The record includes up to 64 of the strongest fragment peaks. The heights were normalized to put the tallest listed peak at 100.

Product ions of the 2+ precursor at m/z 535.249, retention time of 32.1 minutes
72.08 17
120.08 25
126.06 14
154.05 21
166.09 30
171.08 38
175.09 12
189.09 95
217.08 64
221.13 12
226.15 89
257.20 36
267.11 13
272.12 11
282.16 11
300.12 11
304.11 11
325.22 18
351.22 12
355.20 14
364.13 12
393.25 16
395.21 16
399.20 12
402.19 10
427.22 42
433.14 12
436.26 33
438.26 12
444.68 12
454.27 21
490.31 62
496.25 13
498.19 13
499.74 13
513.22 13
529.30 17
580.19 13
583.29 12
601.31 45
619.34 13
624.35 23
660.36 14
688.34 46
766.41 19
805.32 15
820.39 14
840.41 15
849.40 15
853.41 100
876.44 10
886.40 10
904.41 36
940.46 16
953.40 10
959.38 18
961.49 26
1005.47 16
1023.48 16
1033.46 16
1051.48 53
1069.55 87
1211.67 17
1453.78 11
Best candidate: SESM[Oxidation]EPKVF - near certain
Matched intensity: 37%; Bond coverage: 6 of 8; Protein match: Protein PRR14L (PRR14L, Q5THK1); Residues: 114-122; Species: Homo sapiens; Measured neutral mass: 1068.483 Da; Order not fixed by the main ion series: S1-E2, S3-M4
Ion assignments:
72.08,imm V
120.08,imm F
166.09,y(1)
189.09,a(2)
217.08,b(2)
393.25,y(3)
427.22,y(7) 2+
433.14,b(4)-H2O
454.27,internal EPKV
490.31,y(4)
580.19,b(5)
619.34,y(5)
805.32,b(7)
840.41,b(8)-CH4SO
853.41,y(7)
886.40,b(8)-H2O
904.41,b(8)

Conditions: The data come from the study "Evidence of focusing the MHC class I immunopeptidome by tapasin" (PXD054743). The sample under study is from Homo sapiens. Conditions of this sample: strain: LCL 721.220; material: B-lymphoblast cell line; genotype: HLA-B*44:02 with tapasin; extract: MHC class I immunoaffinity purified peptides, acid eluted; fraction: 5. The workflow contained no protease digestion step. Instrument: TripleTOF 5600.